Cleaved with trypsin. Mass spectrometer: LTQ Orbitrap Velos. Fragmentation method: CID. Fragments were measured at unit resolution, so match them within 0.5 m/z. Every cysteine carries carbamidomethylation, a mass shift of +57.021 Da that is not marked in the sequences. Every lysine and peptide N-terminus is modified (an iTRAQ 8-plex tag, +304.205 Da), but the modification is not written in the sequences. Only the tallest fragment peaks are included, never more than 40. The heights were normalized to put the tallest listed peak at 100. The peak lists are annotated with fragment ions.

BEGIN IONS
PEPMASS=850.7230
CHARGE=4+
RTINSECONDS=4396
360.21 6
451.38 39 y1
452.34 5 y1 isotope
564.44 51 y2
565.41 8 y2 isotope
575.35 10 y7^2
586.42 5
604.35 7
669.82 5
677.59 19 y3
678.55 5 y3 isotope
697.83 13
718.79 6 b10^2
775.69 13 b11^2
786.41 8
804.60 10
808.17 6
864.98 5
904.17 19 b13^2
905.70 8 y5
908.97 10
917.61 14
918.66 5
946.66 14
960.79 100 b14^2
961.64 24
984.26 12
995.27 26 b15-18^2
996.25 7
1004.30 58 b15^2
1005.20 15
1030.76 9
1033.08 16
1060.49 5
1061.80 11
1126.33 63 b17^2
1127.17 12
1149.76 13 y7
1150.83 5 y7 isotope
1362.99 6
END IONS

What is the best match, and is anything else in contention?
1. DM[Oxidation]AEEVAITRIEQLSPFPFDLLLK	near certain, 99%

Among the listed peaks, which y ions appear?
y1, y2, y3, y5 and y7.

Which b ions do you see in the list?
b10, b11, b13, b14, b15 and b17.